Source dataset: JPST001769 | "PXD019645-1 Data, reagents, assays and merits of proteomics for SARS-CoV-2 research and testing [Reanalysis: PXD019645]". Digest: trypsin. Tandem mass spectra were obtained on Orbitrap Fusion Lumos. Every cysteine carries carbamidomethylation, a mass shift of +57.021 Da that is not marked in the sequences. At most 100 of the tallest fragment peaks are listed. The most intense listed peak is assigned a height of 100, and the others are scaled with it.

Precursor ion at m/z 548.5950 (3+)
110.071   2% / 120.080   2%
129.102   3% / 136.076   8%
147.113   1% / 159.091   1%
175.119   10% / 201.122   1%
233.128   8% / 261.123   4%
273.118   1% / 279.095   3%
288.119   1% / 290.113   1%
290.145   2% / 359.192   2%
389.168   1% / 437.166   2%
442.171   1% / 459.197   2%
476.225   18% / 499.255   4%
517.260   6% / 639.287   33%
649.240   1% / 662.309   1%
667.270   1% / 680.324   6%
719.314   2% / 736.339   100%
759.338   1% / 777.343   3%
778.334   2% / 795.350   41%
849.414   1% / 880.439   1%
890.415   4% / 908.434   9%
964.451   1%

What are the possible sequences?
KTEGTYDLPYWDR
Conf.: confident
Close rivals: -

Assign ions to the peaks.
136.076 -> Y immonium, 159.091 -> W immonium, 175.119 -> y1, 233.128 -> int PY-CO, 261.123 -> int PY, 273.118 -> y2-NH3, 279.095 -> int YD, 288.119 -> int TEG, 290.145 -> y2, 359.192 -> b3, 389.168 -> int TEGT, 437.166 -> int GTYD, 459.197 -> y3-NH3, 476.225 -> y3, 499.255 -> b5-H2O, 517.260 -> b5, 639.287 -> y4, 662.309 -> b6-H2O, 680.324 -> b6, 719.314 -> y5-NH3, 736.339 -> y5, 777.343 -> b7-H2O, 795.350 -> b7, 880.439 -> a8, 890.415 -> b8-H2O, 908.434 -> b8, 964.451 -> y7